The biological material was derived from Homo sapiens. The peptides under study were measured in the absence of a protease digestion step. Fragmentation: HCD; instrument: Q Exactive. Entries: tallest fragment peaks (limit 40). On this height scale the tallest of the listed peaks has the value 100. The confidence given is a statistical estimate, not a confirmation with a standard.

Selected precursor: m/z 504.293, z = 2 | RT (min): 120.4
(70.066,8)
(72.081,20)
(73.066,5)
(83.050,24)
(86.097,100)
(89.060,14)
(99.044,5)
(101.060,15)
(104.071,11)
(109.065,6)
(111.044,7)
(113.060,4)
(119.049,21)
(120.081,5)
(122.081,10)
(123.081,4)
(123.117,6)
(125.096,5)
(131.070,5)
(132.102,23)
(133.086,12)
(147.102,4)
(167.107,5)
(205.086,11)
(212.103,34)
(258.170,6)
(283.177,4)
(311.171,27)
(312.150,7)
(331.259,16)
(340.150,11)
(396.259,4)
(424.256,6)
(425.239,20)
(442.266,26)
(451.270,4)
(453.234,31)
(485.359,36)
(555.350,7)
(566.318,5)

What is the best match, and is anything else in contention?
[-17.0265]-QDILIPNVL
P(correct): 0.98
Also possible: none close

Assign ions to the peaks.
mz,ion
70.066,immonium P
72.081,immonium V
86.097,immonium L/I
132.102,y(1)
212.103,internal PN
311.171,internal PNV
340.150,b(3)
424.256,y(4)-18
425.239,y(4)-17
442.266,y(4)
453.234,b(4)
555.350,y(5)
566.318,b(5)

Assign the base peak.
The peak at m/z 86.097 is immonium L/I: the immonium ion of leucine or isoleucine.